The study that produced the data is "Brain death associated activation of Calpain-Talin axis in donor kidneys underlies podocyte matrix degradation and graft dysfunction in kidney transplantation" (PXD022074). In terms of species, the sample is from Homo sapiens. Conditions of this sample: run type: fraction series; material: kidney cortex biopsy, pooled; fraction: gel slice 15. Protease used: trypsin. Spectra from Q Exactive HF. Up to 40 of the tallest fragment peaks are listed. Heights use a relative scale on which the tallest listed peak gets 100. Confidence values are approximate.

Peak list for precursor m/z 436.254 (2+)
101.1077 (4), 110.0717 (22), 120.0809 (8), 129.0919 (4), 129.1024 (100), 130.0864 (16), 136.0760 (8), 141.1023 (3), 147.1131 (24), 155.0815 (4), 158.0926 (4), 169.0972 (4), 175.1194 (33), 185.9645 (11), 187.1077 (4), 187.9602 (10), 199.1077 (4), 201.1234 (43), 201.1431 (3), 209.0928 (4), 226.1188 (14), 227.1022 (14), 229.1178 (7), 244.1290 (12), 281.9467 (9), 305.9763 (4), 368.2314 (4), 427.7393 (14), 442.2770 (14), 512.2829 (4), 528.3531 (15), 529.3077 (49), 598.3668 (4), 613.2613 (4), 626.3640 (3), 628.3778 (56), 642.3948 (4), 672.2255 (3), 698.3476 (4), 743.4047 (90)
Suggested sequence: KDVSGPLR
Reliability: 0.99
Mods: none
Calculated monoisotopic mass: 870.4923 Da
Explained intensity: 50%
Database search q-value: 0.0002
Protein match: Na(+)/H(+) exchange regulatory cofactor NHE-RF2 (NHERF2, Q15599)
Location: 138-145
Ions assigned: [(175.1194, "y1"), (442.2770, "y4"), (529.3077, "y5"), (628.3778, "y6"), (743.4047, "y7"), (244.1290, "b2"), (158.0926, "y1-17"), (368.2314, "y3-17"), (512.2829, "y5-17"), (226.1188, "b2-18"), (227.1022, "b2-17"), (101.1077, "a1"), (427.7393, "parent-17^2+"), (155.0815, "internal GP"), (169.0972, "internal VS-18"), (187.1077, "internal VS")]